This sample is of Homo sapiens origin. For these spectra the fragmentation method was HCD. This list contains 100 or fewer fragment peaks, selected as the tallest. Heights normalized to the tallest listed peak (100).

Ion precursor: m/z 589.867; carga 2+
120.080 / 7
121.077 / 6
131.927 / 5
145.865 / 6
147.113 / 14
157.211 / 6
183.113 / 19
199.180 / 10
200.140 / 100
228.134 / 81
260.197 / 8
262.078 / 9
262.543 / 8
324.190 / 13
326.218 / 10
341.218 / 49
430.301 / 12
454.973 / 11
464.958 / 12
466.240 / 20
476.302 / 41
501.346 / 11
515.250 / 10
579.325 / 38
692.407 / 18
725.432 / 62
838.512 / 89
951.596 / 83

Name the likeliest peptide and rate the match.
* NLLLSHAGILK: 99%

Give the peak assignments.
147.11 = y1, 200.14 = a2, 228.13 = b2, 260.20 = y2, 324.19 = b3-NH3, 341.22 = b3, 430.30 = y4, 476.30 = y9²⁺, 725.43 = y7, 838.51 = y8, 951.60 = y9

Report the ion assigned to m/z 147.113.
The ion y1 accounts for m/z 147.113: the last residue (K), charge 1+.

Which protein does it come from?
Cyclin-dependent kinase 11A (CDK11A, Q9UQ88), residues 555 to 565 (shared; other genes: 1).

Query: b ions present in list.
b2 and b3.